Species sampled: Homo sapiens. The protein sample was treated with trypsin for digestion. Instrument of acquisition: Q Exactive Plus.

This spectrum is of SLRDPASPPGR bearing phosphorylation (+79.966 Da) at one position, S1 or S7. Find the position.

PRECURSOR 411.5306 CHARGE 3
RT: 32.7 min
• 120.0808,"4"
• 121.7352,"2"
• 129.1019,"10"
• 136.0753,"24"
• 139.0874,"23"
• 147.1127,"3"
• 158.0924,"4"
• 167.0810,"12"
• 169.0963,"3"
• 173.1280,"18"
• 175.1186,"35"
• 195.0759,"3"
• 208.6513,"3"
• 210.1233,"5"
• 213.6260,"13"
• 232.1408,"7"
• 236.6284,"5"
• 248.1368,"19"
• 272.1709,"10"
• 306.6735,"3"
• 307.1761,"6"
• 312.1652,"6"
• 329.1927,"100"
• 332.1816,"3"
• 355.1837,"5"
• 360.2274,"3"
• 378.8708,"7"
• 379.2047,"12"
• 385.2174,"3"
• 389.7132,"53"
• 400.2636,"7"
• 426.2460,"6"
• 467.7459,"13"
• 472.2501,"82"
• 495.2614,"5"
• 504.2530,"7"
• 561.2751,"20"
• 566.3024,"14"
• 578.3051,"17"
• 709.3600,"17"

When tested against b4^2 at 236.6284 and b4 at 472.2501, the placement at S7 holds and the placement at S1 does not. The position is S7, as in SLRDPAS(+79.97)PPGR.

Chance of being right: 99%
Annotation:
- 158.0924: y1-NH3
- 169.0963: int PA
- 173.1280: a2
- 175.1186: y1
- 213.6260: y4^2
- 232.1408: y2
- 236.6284: b4^2
- 248.1368: y5-H3PO4^2
- 312.1652: y3-NH3
- 329.1927: y3
- 332.1816: y7-H3PO4^2
- 355.1837: b7-H3PO4^2
- 378.8708: precursor-H3PO4^3
- 385.2174: int LRD
- 426.2460: y4
- 467.7459: y9-H3PO4^2
- 472.2501: b4
- 495.2614: y5-H3PO4
- 566.3024: y6-H3PO4
- 709.3600: b7-H3PO4